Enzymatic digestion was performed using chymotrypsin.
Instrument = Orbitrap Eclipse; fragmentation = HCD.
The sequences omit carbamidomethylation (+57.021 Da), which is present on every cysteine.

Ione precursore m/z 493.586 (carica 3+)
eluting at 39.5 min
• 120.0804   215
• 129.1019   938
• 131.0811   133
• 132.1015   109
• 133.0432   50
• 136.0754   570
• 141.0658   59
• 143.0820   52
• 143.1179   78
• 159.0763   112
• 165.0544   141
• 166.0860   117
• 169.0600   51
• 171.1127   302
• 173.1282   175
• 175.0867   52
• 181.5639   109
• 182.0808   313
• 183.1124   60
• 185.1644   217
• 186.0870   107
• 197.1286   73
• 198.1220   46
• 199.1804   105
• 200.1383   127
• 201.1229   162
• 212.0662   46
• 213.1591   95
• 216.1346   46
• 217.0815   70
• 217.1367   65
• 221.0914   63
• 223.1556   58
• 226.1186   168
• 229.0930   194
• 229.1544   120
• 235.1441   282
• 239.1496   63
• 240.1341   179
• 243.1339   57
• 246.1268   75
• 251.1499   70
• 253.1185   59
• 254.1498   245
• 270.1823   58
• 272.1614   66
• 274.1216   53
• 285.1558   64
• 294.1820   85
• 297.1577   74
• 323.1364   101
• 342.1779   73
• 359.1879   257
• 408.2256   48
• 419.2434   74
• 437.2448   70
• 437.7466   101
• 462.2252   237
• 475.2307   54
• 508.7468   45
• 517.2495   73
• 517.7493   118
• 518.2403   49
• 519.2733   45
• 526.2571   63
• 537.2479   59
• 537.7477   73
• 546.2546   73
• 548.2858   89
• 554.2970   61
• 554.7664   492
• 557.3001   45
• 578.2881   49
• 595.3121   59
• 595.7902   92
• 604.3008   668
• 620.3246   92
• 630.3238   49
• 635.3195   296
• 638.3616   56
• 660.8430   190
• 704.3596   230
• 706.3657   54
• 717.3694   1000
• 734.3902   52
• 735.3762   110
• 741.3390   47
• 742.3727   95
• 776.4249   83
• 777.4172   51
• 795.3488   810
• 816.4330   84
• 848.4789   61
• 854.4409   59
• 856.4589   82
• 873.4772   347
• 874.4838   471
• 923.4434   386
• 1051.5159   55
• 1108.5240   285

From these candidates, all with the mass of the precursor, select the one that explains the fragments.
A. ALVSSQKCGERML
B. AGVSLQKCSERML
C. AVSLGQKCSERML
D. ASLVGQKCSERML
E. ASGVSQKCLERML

Choice D, ASLVGQKCSERML.

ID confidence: 0.99
Annotation: 132.1015 (y1); 419.2434 (y3); 548.2858 (y4); 635.3195 (y5); 795.3488 (y6); 923.4434 (y7); 462.2252 (y7²⁺); 526.2571 (y8²⁺); 1108.5240 (y9); 554.7664 (y9²⁺); 604.3008 (y10²⁺); 660.8430 (y11²⁺); 704.3596 (y12²⁺); 159.0763 (b2); 272.1614 (b3); 517.2495 (y8-H2O²⁺); 546.2546 (y9-NH3²⁺); 595.7902 (y10-NH3²⁺); 141.0658 (b2-H2O); 254.1498 (b3-H2O); 131.0811 (a2); 270.1823 (internal-LVG); 285.1558 (internal-VGQ); 133.0432 (C(cam) immonium)